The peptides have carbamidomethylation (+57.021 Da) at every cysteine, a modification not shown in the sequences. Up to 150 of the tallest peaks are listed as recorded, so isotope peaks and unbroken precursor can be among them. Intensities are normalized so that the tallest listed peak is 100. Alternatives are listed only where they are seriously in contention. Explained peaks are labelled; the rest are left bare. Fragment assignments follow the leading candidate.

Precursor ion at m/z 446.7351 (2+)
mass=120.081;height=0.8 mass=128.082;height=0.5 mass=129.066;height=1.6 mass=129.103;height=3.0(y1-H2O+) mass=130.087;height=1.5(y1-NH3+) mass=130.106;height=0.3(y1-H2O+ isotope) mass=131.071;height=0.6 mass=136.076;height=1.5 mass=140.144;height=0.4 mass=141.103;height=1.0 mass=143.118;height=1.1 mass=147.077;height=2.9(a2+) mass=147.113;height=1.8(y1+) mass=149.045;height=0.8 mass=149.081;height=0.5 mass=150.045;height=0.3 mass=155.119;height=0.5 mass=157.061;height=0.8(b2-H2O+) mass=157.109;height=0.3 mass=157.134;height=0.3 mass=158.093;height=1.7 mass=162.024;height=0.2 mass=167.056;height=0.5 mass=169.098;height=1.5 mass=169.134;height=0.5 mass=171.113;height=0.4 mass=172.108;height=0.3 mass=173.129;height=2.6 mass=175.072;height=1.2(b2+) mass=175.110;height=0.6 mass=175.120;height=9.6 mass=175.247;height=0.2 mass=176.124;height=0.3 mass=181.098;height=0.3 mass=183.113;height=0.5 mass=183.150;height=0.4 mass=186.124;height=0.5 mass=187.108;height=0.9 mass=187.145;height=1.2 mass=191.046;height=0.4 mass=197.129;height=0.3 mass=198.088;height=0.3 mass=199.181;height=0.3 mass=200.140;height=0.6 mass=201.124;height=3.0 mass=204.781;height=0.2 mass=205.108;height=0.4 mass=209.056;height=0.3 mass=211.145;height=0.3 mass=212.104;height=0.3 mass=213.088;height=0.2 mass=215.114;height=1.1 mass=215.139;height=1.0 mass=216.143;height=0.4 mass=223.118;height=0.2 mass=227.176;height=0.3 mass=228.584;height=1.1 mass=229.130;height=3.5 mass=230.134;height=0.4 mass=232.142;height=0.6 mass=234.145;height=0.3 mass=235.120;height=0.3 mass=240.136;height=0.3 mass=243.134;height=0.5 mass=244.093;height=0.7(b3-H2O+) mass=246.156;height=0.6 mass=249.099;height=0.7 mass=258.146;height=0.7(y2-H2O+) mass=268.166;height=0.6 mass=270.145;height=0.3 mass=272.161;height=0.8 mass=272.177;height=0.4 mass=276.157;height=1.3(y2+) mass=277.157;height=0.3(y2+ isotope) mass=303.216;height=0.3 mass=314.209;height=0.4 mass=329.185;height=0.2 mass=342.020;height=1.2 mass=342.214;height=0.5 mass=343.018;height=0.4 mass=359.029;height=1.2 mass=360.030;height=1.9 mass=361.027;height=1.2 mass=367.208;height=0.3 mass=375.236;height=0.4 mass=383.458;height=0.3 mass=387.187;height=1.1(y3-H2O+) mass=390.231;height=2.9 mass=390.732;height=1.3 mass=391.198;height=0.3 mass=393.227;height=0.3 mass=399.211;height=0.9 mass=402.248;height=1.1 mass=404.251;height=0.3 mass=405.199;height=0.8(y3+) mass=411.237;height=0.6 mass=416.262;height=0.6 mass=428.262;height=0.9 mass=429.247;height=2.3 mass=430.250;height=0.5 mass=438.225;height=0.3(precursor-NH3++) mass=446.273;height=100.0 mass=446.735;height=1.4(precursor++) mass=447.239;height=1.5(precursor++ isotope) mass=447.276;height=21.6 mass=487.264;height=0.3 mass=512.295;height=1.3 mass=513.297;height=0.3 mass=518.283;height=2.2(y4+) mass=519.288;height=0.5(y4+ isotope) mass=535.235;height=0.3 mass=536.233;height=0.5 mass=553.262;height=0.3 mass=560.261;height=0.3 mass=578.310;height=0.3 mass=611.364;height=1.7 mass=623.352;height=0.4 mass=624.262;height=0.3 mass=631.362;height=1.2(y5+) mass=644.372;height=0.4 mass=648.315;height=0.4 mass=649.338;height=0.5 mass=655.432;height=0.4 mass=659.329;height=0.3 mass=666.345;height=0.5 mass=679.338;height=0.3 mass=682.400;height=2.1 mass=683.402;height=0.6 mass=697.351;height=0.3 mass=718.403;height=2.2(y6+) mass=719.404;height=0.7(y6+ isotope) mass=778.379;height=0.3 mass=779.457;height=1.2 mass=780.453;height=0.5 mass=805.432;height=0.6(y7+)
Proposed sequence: SSSLLEEK, very strong, 99%
Mods: none
Backbone bonds with an ion: 7 of 7
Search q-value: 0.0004
From protein: Coronin-2A (CORO2A, Q92828)
Residues: 441-448
Species: Homo sapiens
Residues the ladder does not order: none

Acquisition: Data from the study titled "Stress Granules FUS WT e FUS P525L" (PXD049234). Sample from Homo sapiens. The study characterises the protein content of stress granules in a neural human cell model carrying wild-type FUS or the ALS-linked FUS P525L mutant. Stress granules induced by arsenite were immunoprecipitated through GFP-tagged G3BP1, with beads-only controls, in triplicate. Sample conditions: material: stress granule immunoprecipitate; genotype: FUS wild type; treatment: anti-GFP pull-down (GFP-G3BP1); stress: sodium arsenite 0.5 mM. For digestion, trypsin was used. MS/MS on Orbitrap Exploris 480, fragmentation by HCD.